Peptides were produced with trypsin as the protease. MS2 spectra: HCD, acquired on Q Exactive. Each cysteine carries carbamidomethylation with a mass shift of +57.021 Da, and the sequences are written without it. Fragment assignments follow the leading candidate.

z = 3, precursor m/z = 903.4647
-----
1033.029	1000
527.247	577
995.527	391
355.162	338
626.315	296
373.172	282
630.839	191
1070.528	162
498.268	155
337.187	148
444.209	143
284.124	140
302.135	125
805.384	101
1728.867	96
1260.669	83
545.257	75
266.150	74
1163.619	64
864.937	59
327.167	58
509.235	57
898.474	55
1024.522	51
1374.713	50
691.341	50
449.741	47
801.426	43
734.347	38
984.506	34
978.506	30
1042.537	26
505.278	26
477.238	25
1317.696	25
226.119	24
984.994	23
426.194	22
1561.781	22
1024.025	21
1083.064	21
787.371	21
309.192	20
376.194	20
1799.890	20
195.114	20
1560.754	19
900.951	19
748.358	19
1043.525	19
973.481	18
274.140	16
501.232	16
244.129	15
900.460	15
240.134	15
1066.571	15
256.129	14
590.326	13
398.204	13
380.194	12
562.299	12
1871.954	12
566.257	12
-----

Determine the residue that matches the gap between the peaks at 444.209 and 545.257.
The gap is 101.048, which matches threonine (T), residue mass 101.048.

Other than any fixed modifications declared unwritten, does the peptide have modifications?
Yes, report acetylation on the N-terminus.

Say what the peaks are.
int(PP) at 195.114 | int(PAG) at 226.119 | int(PAA) at 240.134 | int(ATA) at 244.129 | int(PPA) at 266.150 | a3 at 274.140 | b3-H2O at 284.124 | b3 at 302.135 | int(PPAA) at 337.187 | b4-H2O at 355.162 | b4 at 373.172 | y3 at 376.194 | b5-H2O at 426.194 | b5 at 444.209 | y8++ at 449.741 | y4 at 477.238 | y9++ at 498.268 | int(PPAAPA) at 505.278 | b6-H2O at 527.247 | b6 at 545.257 | y5 at 590.326 | b7-H2O at 626.315 | y12++ at 630.839 | y7 at 801.426 | y18++ at 864.937 | y8 at 898.474 | y19++ at 900.460 | y9-NH3 at 978.506 | y21++ at 984.506 | y9 at 995.527 | y22-H2O++ at 1024.025 | y22-NH3++ at 1024.522 | y22++ at 1033.029 | y10 at 1066.571 | y11 at 1163.619 | y12 at 1260.669 | y13 at 1317.696 | y14 at 1374.713 | y18 at 1728.867 | y19 at 1799.890

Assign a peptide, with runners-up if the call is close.
(+42.01)-SATAATVPPAAPAGEGGPPAPPPNLTSNR
Certainty: secure, 99%
Other candidates: none found

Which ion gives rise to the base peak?
Ion: y22++. m/z: 1033.029. Corresponds to the last 22 residues (PPAAPAGEGGPPAPPPNLTSNR), charge 2+.

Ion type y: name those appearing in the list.
y3, y4, y5, y7, y8, y9, y10, y11, y12, y13, y14, y18, y19, y21 and y22.

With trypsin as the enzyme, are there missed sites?
No missed cleavages.

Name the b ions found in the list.
b3, b4, b5 and b6.